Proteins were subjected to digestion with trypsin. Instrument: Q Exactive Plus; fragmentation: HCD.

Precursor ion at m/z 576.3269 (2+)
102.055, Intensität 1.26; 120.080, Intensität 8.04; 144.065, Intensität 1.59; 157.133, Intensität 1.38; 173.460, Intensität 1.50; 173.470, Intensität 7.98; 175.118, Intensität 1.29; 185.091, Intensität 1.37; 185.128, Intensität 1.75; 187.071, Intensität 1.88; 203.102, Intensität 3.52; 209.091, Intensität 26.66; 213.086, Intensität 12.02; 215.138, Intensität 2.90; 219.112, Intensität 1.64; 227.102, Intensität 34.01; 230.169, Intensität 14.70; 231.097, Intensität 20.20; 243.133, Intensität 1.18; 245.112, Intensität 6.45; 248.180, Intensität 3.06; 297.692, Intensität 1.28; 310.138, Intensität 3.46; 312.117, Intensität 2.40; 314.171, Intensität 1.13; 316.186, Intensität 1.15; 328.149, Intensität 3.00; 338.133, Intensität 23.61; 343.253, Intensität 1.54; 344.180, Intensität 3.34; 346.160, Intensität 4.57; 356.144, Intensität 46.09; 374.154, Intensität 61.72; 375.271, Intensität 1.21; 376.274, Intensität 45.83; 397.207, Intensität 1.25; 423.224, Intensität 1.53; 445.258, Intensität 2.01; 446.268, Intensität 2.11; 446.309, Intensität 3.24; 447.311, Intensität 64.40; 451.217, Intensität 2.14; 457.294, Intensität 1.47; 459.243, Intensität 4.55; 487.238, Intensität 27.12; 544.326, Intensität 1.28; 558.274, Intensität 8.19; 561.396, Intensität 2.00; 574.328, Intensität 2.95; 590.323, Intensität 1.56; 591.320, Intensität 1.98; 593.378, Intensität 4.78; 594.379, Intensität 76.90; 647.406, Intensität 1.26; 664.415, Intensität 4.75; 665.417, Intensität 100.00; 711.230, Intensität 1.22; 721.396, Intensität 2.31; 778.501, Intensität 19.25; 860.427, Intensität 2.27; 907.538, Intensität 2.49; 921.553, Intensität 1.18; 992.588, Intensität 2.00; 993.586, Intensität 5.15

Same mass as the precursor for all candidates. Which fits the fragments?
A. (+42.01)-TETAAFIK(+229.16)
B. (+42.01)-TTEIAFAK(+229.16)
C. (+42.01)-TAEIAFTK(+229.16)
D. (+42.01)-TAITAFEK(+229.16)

Which one? B, (+42.01)-TTEIAFAK(+229.16). b and y ions matched: 4 for A, 11 for B, 2 for C and 2 for D.

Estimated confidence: 99%
Fragment ions: 665.417 y4, 594.379 y3, 447.311 y2, 374.154 b3, 356.144 b3-H2O, 376.274 y1, 227.102 b2-H2O, 487.238 b4, 231.097 internal TE, 778.501 y5, 230.169 whole tag, 213.086 internal TE-H2O, 558.274 b5, 120.080 immonium F, 245.112 b2, 346.160 a3, 459.243 a4, 203.102 internal TE-CO, 344.180 internal TEI, 215.138 internal EI-CO, 907.538 y6, 185.128 internal IA, 219.112 internal AF, 144.065 b1, 157.133 internal IA-CO, 647.406 y4-H2O, 102.055 immonium E, 243.133 internal EI, 314.171 internal EIA